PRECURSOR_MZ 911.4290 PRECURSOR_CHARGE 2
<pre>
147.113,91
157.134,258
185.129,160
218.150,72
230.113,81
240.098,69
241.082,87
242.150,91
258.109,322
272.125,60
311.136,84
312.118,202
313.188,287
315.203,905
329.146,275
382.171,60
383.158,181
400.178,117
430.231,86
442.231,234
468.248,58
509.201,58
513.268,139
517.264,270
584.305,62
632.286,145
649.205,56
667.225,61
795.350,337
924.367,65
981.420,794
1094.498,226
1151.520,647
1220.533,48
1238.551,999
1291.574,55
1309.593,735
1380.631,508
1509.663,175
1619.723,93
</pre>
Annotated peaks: {"y1 +K": 147.113, "y2 +A": 218.150, "y3 +P": 315.203, "y4 +D": 430.231, "y5 +S": 517.264, "y6 +D": 632.286, "y7 +Y": 795.350, "y9 +AD": 981.420, "y10 +I": 1094.498, "y11 +G": 1151.520, "y12 +S": 1238.551, "y13 +A": 1309.593, "y14 +A": 1380.631, "y15 +E": 1509.663, "b2 +AI": 185.129, "b3 +Q": 313.188, "b4 +E": 442.231, "b5 +A": 513.268, "b6 +A": 584.305, "y12-H2O": 1220.533, "y13-H2O": 1291.574, "y16-H2O": 1619.723, "a2": 157.134, "int AAS": 230.113, "int QE-H2O": 240.098, "int IQ": 242.150, "int QE": 258.109, "int EAA": 272.125, "int QEA-H2O": 311.136, "int QEA": 329.146}
Top candidate: AIQEAASGIADYDSDPAK (0.99)
PTMs: none
Error: +0.3 ppm
Intensity explained: 90%
Cleavages seen: 15 of 17
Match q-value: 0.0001
Protein: Importin-11 isoform X1 (LOC113503327, A0A7E5WLI0)
Protein positions: 828-845
Organism: Trichoplusia ni
Measured neutral mass: 1820.843 Da

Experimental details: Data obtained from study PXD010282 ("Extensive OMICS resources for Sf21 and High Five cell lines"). The study's record names Spodoptera frugiperda and Trichoplusia ni. Cleaved with trypsin. Fragment m/z values are singly charged equivalents where a charge could be assigned, and as recorded otherwise.